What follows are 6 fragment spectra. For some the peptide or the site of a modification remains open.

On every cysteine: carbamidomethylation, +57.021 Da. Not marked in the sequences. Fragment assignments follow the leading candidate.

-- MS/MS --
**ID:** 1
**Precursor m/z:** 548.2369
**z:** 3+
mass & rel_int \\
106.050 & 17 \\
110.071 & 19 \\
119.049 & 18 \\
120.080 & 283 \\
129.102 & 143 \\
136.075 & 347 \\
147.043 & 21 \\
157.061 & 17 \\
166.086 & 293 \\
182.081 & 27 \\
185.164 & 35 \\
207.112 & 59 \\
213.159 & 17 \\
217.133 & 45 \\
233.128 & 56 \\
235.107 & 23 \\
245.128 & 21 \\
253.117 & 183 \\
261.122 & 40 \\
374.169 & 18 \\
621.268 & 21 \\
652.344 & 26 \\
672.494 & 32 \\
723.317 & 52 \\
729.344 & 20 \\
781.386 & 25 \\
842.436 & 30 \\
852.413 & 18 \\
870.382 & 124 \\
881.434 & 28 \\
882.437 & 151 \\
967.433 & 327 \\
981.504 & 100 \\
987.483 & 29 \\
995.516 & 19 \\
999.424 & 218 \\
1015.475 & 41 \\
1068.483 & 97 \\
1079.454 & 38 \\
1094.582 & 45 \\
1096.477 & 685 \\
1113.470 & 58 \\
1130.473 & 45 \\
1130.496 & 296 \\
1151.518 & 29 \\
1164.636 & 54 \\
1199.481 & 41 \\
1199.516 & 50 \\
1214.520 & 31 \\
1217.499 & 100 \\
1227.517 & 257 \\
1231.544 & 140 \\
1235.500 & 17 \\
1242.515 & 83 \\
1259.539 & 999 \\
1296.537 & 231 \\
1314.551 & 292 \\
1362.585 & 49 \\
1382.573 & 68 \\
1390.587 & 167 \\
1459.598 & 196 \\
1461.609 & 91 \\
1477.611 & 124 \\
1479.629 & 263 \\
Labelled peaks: Imm-H 110.071, Imm-F 120.080, Imm-Y 136.075, y1 166.086, internal PF-CO 217.133, a2 233.128, y2-H2O 235.107, internal PF 245.128, y2 253.117, b2 261.122, internal PFE 374.169, b10-H2O 2+ 621.268, b8 1015.475, b9-NH3 1113.470, b9 1130.496, y10-H2O 1217.499, a10 1231.544, y10 1235.500, b10-NH3 1242.515, b10 1259.539, a11 1362.585, y11 1382.573, b11 1390.587, b12-H2O 1459.598, y12-H2O 1461.609, b12 1477.611, y12 1479.629
Proposed peptide: YPFEARNHDEMSF [secure, 99%]
Chemical formula: C73H99N19O23S
Source protein: Intersectin-2 (ITSN2, Q9NZM3)
Measured neutral mass: 1641.689 Da

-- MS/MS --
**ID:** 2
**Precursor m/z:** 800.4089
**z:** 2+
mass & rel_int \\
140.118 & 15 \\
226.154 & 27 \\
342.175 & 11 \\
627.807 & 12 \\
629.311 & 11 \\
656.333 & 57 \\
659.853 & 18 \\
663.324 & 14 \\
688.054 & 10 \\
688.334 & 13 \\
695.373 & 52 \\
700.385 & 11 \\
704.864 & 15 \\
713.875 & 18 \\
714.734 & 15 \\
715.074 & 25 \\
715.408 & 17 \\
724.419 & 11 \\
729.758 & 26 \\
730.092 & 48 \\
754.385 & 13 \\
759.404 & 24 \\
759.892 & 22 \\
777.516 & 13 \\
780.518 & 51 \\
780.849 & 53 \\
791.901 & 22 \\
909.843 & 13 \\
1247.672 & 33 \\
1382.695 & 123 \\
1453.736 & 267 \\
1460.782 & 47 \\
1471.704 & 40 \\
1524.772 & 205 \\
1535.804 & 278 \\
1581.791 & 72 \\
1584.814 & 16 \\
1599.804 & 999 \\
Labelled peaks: b2 226.154, b12 2+ 656.333, b6 700.385, b13 1382.695, b14 1453.736, b15-CH4SO 1460.782, y15 1471.704, b15 1524.772, precursor 1599.804
Proposed peptide: KPKTNMKHM(ox)AGAAAAG [favoured, 80%]; alternatively KPKTNM(ox)KHMAGAAAAG [outside chance, 10%]
Source protein: Major prion protein (PRNP, P04156)
Measured neutral mass: 1598.803 Da

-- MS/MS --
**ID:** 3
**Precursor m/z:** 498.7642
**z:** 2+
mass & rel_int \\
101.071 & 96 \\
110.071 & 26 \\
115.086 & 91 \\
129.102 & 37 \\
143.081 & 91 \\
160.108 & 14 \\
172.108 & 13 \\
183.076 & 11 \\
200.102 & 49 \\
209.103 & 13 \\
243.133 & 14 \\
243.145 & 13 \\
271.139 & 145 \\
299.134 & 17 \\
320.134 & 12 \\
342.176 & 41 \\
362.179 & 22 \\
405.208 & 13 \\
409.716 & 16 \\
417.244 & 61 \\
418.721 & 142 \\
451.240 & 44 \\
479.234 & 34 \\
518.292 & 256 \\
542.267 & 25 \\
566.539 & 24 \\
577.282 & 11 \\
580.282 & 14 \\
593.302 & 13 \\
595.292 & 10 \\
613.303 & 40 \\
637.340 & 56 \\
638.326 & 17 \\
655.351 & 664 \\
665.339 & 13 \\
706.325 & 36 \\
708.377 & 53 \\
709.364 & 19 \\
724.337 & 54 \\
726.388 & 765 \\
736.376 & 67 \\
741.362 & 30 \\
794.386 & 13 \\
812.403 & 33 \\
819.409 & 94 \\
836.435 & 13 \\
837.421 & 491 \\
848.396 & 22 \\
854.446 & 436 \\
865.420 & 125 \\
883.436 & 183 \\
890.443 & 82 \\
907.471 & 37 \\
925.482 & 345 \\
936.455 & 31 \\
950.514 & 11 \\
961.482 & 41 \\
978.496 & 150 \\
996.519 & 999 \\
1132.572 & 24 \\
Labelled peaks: Imm-Q 101.071, Imm-H 110.071, a2 115.086, b2 143.081, internal AQ-CO 172.108, internal AQ 200.102, internal AH 209.103, y2-H2O 243.133, a3 243.145, b3 271.139, b4 342.176, y3 417.244, y7-H2O 2+ 418.721, a5 451.240, b5 479.234, y4 518.292, b6 580.282, y5-H2O 637.340, y5-NH3 638.326, y5 655.351, y6-H2O 708.377, y6-NH3 709.364, y6 726.388, b7 736.376, y7-H2O 836.435, y7-NH3 837.421, b8-NH3 848.396, y7 854.446, b8 865.420, y8-H2O 907.471, y8 925.482, precursor 996.519
Proposed peptide: AAQAHTREL [secure, 99%]
Chemical formula: C41H69N15O14
Source protein: E3 ubiquitin-protein ligase BRE1B (RNF40, O75150)
Measured neutral mass: 995.514 Da

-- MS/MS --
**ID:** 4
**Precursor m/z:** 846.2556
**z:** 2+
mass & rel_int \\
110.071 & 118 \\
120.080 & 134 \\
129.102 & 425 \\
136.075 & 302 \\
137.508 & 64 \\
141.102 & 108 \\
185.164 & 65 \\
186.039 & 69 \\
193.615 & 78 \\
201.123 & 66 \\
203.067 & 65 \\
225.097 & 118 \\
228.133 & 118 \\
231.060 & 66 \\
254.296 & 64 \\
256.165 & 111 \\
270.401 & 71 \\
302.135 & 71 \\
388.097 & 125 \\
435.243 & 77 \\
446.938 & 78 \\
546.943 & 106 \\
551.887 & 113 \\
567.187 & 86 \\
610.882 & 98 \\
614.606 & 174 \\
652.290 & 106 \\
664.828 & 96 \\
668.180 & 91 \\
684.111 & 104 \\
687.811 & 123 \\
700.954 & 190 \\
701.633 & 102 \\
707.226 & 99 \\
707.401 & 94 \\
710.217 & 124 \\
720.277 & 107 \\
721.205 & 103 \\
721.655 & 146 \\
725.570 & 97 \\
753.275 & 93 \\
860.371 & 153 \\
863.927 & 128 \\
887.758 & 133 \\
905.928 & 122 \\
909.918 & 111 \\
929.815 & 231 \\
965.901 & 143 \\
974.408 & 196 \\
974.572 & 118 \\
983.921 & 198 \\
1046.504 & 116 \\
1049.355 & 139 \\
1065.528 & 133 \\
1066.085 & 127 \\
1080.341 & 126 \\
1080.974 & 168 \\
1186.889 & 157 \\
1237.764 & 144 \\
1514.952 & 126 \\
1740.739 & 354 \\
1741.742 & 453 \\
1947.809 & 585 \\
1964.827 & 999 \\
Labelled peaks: no assignments
Proposed peptide: unidentified
Measured neutral mass: 1690.497 Da

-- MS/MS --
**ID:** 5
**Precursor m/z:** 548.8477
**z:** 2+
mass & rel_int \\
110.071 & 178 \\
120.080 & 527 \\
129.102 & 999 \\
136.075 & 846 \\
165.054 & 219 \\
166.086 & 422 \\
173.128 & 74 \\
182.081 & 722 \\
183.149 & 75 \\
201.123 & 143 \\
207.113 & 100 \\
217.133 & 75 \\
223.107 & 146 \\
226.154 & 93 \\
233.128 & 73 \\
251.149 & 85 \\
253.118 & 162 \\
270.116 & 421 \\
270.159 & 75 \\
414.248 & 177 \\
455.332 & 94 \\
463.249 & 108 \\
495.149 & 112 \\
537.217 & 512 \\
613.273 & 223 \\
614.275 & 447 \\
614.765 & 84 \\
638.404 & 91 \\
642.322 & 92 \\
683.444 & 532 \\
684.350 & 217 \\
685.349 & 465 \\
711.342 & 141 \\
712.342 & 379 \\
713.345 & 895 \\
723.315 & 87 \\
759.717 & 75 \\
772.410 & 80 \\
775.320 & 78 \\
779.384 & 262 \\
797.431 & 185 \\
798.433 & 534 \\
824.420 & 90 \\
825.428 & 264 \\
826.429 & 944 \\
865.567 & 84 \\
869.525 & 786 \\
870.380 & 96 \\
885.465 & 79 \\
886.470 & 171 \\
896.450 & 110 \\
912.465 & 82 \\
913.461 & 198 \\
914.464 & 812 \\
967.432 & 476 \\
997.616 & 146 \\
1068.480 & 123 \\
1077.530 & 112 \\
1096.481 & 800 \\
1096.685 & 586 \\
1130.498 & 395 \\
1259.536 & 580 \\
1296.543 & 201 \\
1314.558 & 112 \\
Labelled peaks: b3 414.248, y6 683.444, b7 865.567, y7 869.525, precursor 1096.685
Proposed peptide: KVWPKLLNV [uncertain, 45%]
Measured neutral mass: 1095.681 Da

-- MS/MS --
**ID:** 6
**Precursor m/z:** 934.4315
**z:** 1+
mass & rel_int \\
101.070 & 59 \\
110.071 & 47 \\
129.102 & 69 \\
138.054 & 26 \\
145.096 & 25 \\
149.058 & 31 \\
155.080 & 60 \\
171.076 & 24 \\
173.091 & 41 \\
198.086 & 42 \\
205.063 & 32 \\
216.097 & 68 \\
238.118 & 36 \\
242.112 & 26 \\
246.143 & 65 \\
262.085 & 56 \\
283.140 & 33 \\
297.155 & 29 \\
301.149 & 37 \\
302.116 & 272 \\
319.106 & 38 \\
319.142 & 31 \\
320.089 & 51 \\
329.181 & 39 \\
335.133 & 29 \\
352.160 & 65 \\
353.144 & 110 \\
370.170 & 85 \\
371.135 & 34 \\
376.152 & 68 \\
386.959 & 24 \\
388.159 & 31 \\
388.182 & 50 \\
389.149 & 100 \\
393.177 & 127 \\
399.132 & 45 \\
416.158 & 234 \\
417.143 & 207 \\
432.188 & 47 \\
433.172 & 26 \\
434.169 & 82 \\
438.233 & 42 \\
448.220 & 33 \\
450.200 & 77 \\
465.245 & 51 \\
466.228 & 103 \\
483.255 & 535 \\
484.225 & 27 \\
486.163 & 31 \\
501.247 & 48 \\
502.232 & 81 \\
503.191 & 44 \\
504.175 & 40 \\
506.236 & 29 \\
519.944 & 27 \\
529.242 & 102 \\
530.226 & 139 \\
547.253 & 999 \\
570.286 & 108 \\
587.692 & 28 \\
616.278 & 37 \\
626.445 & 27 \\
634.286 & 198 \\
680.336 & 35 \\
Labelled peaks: Imm-Q 101.070, a2 145.096, b2 173.091, internal SPG 242.112, y2 246.143, b3 301.149, internal PGM(ox) 302.116, internal GM(ox)N 319.106, y3-CH4SO 329.181, b4-H2O 370.170, b4 388.182, internal SPGM(ox) 389.149, y3 393.177, internal PGM(ox)N 416.158, y4-H2O 432.188, y4-NH3 433.172, y4 450.200, y5-CH4SO 483.255, y5-NH3 530.226, y5 547.253, y6-CH4SO 570.286, y6-H2O 616.278, y6 634.286
Proposed peptide: TAQSPGM(ox)NL [probable, 95%]
Chemical formula: C37H63N11O15S
Source protein: Serine/threonine-protein kinase WNK1 (WNK1, Q9H4A3)
Measured neutral mass: 933.424 Da

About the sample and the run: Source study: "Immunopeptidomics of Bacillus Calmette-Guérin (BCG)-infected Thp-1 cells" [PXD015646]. Digestion enzyme: none used. What were the spectra measured on? Orbitrap Fusion Lumos.